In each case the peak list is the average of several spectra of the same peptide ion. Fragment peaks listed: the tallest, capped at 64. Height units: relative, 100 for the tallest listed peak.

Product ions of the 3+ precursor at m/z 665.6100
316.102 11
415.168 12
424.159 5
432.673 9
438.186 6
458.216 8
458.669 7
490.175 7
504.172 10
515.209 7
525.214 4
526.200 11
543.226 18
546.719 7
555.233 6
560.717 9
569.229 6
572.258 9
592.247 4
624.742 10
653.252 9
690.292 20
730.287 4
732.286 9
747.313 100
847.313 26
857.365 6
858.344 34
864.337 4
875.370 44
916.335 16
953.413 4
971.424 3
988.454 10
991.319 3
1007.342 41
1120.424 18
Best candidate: KEAENC[Carbamidomethyl]DC[Carbamidomethyl]LQGFQVC[Carbamidomethyl]H (0.99)
PTMs: carbamidomethylation on C6, carbamidomethylation on C8 and carbamidomethylation on C15
Calculated mass: 1993.8081 Da
Peak labels:
mz,ion
316.102,y2
415.168,y3
424.159,b7²⁺
438.186,y7²⁺
458.216,b4
504.172,b8²⁺
525.214,y4-H2O
526.200,y4-NH3
543.226,y4
555.233,b5-NH3
560.717,b9²⁺
572.258,b5
624.742,b10²⁺
653.252,b11²⁺
690.292,y5
730.287,y6-NH3
732.286,b6
747.313,y6
847.313,b7
858.344,y7-NH3
875.370,y7
971.424,y8-NH3
988.454,y8
1007.342,b8
1120.424,b9

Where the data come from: The sample was obtained from Zea mays. Fragmentation: CID.